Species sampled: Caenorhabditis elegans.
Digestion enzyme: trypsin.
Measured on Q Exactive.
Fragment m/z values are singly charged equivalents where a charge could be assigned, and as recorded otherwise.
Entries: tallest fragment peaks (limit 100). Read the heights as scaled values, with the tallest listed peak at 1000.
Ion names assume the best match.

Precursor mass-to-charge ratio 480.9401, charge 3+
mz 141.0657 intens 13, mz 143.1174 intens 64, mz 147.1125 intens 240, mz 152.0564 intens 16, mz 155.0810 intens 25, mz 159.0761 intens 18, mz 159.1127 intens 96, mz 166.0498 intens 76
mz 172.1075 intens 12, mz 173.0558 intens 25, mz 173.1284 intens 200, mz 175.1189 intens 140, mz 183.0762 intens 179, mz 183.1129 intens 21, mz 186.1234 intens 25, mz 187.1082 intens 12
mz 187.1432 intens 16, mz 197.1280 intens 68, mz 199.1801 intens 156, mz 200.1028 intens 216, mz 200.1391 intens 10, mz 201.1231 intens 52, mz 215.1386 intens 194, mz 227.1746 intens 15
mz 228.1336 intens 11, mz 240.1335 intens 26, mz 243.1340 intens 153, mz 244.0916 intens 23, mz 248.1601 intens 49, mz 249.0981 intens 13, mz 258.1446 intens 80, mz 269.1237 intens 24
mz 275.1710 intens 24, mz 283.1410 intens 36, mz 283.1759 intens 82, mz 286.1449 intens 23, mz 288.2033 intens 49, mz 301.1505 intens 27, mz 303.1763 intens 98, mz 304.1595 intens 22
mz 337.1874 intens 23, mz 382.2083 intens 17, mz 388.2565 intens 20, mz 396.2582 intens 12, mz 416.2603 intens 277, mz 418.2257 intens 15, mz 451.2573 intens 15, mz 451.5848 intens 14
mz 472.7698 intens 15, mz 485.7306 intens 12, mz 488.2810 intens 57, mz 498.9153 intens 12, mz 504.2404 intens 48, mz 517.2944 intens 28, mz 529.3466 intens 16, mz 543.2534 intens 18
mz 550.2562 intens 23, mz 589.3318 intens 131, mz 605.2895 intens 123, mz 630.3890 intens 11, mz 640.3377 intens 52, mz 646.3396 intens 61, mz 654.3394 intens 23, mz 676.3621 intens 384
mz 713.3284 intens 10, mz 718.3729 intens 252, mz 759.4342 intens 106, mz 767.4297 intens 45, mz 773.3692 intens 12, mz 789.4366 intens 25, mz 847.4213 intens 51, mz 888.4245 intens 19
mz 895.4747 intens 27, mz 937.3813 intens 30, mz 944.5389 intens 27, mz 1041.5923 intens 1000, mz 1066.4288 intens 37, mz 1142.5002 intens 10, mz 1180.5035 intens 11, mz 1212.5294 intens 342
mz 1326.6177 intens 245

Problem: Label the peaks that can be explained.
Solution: y1 +K at 147.1125 | y2 +Q at 275.1710 | y3 +I at 388.2565 | y4 +E at 517.2944 | y5 +E at 646.3396 | y8 +GKL at 944.5389 | y8++ at 472.7698 | y9 +P at 1041.5923 | b2 +AQ at 200.1028 | b3 +T at 301.1505 | y2-NH3 at 258.1446 | b2-NH3 at 183.0762 | b3-H2O at 283.1410 | b4-H2O at 382.2083 | a2 at 172.1075 | int PGK at 283.1759 | int PGKL at 396.2582

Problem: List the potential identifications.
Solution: AQTVPGKLEEIQK - confident